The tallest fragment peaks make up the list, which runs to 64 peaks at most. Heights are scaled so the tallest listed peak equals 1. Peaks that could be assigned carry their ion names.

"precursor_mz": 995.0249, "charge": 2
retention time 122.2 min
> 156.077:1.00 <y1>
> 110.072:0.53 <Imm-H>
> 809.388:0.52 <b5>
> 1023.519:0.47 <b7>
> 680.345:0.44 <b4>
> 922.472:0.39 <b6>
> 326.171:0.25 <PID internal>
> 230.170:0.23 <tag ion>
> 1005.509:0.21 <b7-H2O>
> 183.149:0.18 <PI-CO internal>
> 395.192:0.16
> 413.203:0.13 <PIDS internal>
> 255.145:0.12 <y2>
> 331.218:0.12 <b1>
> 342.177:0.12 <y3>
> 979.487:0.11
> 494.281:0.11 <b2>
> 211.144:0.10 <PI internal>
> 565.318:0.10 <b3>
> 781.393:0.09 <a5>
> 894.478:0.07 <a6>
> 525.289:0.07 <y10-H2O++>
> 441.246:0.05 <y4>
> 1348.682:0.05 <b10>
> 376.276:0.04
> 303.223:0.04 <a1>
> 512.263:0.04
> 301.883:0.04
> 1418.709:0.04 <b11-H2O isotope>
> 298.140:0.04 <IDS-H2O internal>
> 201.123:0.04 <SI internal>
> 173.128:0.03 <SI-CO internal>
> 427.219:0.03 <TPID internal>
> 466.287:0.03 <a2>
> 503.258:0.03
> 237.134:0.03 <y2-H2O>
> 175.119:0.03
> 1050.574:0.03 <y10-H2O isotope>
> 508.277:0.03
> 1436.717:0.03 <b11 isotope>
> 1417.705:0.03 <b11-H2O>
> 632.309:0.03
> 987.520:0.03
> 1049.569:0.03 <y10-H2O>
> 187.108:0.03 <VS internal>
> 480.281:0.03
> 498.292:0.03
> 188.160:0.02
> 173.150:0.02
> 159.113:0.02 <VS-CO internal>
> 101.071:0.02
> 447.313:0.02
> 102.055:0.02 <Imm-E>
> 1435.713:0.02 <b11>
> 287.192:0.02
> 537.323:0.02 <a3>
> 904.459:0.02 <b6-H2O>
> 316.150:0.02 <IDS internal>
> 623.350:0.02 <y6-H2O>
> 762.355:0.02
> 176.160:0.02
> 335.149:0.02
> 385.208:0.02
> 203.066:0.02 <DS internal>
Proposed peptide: (+229.16)-TYADELTPIDSIVSVH [99%]
Molecular formula: C86[13C]4H142N19[15N]O30 | Calculated monoisotopic mass: 1988.0305 Da | Precursor mass error: +2.4 ppm | Bonds covered: 13 of 15 | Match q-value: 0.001 | Source protein: NADH dehydrogenase [ubiquinone] iron-sulfur protein 3, mitochondrial (Ndufs3, Q9DCT2) | Organism: Mus musculus | Neutral mass: 1988.035 Da | Peptide ends: one end was not made by the enzyme

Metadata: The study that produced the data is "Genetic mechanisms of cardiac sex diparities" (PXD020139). The sample originates from Mus musculus. The sample: material: heart; mixed conditions: sexes and strains or genotypes in one TMT set; fraction: 3. The proteins had been digested by trypsin. Fragmentation by HCD; spectra measured on Q Exactive HF.